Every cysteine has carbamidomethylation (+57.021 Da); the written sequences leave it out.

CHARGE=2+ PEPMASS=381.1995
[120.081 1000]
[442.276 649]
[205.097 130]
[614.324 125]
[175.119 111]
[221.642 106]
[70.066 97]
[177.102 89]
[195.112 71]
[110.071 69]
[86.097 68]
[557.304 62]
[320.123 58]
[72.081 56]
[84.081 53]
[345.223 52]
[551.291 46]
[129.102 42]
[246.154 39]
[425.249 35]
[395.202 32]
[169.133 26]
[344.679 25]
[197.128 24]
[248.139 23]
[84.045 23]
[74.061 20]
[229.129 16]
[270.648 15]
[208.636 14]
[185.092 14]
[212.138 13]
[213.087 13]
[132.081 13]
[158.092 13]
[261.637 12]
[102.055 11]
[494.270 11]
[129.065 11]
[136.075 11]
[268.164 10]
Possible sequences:
1. FGDPVAR: firm, 99%
PTMs: none
Monoisotopic mass: 760.3868 Da
Error: -3.1 ppm
Intensity explained: 82%
Backbone bonds with an ion: 6 of 6
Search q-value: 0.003
Order not shown by the fragments: none
Fragment matches: {"70.066": "imm(P)", "72.081": "imm(V)", "120.081": "imm(F)", "158.092": "y1-NH3+", "169.133": "internal-PV-CO", "175.119": "y1+", "177.102": "a2+", "185.092": "internal-DP-CO", "197.128": "internal-PV", "205.097": "b2+", "213.087": "internal-DP", "221.642": "y4++", "229.129": "y2-NH3+", "246.154": "y2+", "268.164": "internal-PVA", "320.123": "b3+", "345.223": "y3+", "425.249": "y4-NH3+", "442.276": "y4+", "557.304": "y5+", "614.324": "y6+"}

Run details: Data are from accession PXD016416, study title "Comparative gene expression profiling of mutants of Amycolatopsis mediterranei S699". The sample was prepared from Amycolatopsis mediterranei S699. Protein digestion was performed with trypsin. These spectra were measured on Q Exactive.